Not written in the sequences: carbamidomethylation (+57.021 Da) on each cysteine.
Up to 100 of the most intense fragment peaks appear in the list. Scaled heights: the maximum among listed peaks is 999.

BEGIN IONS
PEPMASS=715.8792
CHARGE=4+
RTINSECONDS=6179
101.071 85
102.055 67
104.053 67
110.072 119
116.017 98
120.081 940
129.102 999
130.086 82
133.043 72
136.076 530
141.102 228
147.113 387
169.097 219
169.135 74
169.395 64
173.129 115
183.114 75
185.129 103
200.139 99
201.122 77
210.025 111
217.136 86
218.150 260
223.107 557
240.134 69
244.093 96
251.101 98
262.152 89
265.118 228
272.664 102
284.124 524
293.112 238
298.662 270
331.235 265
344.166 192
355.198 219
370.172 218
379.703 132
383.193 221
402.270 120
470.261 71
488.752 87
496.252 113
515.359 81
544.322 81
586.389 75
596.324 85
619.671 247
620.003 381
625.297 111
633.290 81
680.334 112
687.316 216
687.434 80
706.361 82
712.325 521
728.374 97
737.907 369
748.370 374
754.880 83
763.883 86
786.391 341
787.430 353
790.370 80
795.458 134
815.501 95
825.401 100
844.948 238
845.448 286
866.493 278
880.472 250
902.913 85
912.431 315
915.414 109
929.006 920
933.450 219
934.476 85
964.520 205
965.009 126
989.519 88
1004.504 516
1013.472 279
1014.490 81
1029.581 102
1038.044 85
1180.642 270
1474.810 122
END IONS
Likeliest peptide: KLGNNCVFAPADVTSEKDVQTALALAK
ID confidence: very strong, 99%
Could also be: none
Mods: only the fixed ones
Calculated monoisotopic mass: 2859.4800 Da
Precursor error: +2.7 ppm
Share of listed intensity explained: 58%
Bonds covered: 17 of 26
Species: Homo sapiens
Ions assigned: y1 (147.113), y2 (218.150), y3 (331.235), y4 (402.270), y5 (515.359), y6 (586.389), y7 (687.434), y8 (815.501), y10 (1029.581), y14 (1474.810), y14++ (737.907), y15++ (787.430), y16++ (844.948), y17++ (880.472), y18++ (929.006), y18+++ (619.671), y19++ (964.520), y20++ (1038.044), b6 (687.316), b6++ (344.166), b7 (786.391), b8 (933.450), b9 (1004.504), y1-H2O (129.102), y1-NH3 (130.086), y2-H2O (200.139), y2-NH3 (201.122), b3-H2O++ (141.102), b19-H2O++ (1014.490), internal AP (169.097), internal AL (185.129), internal APA (240.134), internal PAD (284.124), internal PADV (383.193), immonium Q (101.071), immonium E (102.055), immonium F (120.081), immonium C(cam) (133.043), y18+++ iso1 (620.003), y16++ iso1 (845.448)

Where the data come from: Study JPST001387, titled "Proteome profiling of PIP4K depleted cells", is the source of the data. The analysed material came from Homo sapiens. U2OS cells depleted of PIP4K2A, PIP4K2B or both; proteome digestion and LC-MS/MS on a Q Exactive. Conditions of this sample: strain: U2OS; material: cells. Proteolytic enzyme: trypsin. The data come from Q Exactive.